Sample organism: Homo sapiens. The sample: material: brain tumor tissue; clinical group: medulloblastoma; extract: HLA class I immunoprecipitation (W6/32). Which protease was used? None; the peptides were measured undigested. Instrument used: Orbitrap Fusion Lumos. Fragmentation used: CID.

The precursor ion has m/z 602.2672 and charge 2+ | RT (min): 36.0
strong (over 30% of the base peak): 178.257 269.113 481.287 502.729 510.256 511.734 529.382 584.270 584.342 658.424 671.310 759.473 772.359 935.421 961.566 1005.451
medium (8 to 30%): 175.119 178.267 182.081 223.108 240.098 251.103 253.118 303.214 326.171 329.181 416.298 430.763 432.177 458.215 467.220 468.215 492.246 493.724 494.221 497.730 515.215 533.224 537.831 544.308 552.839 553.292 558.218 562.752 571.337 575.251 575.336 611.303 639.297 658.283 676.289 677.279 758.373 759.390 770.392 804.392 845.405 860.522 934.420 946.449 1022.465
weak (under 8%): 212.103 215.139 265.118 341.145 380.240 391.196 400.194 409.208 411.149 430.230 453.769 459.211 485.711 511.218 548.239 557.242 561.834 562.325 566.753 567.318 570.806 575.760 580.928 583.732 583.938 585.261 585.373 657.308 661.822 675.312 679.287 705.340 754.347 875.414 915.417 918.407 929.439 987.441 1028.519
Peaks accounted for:
y1	182.08
y2-18	251.10
y2	269.11
b3	400.19
y3	432.18
b8-18^2	459.21
b8^2	468.22
b9-18^2	502.73
b9^2	511.73
y4-18	515.22
y4	533.22
b6	671.31
b7-18	754.35
b7	772.36
b8	935.42
Matches: {"NERDGVTYSY": "99%"}
Mods: none | Matched intensity: 28% | Backbone bonds with an ion: 5 of 9 | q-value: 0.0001 | Source protein: Serine incorporator 1 (SERINC1, Q9NRX5) | Position in protein: 377-386 | Species: Homo sapiens | Precursor neutral mass: 1202.520 Da | Stretches of unproven order: N1-R3, D4-V6
Another precursor seems to contribute: QETSFTKEAY (2+, m/z 602.28): y2 253.12, y4 510.26, y5 611.30, y6 758.37, y7 845.41, y8 946.45